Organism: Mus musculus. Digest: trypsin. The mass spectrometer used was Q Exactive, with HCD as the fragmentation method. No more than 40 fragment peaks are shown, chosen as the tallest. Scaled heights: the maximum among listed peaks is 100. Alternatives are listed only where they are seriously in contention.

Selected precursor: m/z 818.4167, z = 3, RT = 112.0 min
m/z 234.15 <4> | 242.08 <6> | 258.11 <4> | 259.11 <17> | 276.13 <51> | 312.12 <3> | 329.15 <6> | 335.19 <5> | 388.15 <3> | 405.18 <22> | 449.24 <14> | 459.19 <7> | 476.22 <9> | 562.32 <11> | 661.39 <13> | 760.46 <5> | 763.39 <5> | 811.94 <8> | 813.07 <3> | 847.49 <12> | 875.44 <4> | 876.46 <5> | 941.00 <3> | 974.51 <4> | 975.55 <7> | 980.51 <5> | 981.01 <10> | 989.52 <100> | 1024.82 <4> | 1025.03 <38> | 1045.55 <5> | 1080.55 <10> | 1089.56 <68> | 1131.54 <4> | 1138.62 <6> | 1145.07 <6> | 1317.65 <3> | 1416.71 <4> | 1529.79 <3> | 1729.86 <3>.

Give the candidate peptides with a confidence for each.
FQEAPEEGRASIYQSVVINTSK
Match confidence: 0.99

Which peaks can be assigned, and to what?
989.52 is y18++ | 1089.56 is y20++ | 276.13 is b2 | 1025.03 is y19++ | 405.18 is b3 | 259.11 is b2-NH3 | 449.24 is y4 | 661.39 is y6 | 847.49 is y8 | 562.32 is y5 | 1080.55 is y20-H2O++ | 981.01 is y18-NH3++ | 476.22 is b4 | 811.94 is y15++ | 975.55 is y9 | 459.19 is b4-NH3 | 1138.62 is y10 | 1145.07 is b21-H2O++ | 329.15 is internal-QEA | 876.46 is y16++ | 335.19 is y3 | 980.51 is y18-H2O++ | 760.46 is y7 | 234.15 is y2 | 258.11 is internal-QE | 388.15 is b3-NH3

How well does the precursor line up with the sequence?
The m/z calculates to 818.4151, so the error is +2.0 ppm.